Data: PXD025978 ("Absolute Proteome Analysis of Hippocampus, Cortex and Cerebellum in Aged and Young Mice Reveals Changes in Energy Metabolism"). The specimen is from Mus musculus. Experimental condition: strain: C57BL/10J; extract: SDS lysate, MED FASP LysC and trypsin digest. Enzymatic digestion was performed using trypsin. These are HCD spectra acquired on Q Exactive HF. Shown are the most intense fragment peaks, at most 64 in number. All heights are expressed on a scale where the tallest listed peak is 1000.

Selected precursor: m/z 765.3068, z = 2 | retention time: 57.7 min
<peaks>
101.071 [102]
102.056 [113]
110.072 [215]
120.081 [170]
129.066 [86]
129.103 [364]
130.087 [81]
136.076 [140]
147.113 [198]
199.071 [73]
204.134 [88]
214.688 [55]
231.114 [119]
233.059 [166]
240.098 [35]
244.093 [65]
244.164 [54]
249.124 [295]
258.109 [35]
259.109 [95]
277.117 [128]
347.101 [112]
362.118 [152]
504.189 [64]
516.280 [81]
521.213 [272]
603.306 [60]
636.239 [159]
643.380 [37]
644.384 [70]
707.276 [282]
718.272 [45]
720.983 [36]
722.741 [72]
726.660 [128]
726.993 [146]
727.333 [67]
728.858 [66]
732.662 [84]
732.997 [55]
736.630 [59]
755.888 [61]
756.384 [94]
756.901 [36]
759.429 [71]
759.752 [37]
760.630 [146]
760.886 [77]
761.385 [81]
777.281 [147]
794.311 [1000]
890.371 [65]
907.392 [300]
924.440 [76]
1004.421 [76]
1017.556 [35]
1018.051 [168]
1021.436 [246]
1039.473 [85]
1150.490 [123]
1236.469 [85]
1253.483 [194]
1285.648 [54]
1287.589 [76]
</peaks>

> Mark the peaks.
a1 102.056
immonium F 120.081
int(CE) 233.059
y2-H2O 244.093
a2 249.124
b2-H2O 259.109
b2 277.117
int(CEN) 347.101
b3-H2O 362.118
y4-NH3 504.189
y4 521.213
y5 636.239
y6 707.276
y7-NH3 777.281
y7 794.311
y8-NH3 890.371
y8 907.392
y9 1021.436
y11-NH3 1236.469
y11 1253.483

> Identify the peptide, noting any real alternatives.
EFCENLSADCREN
Reliability: firm, 99%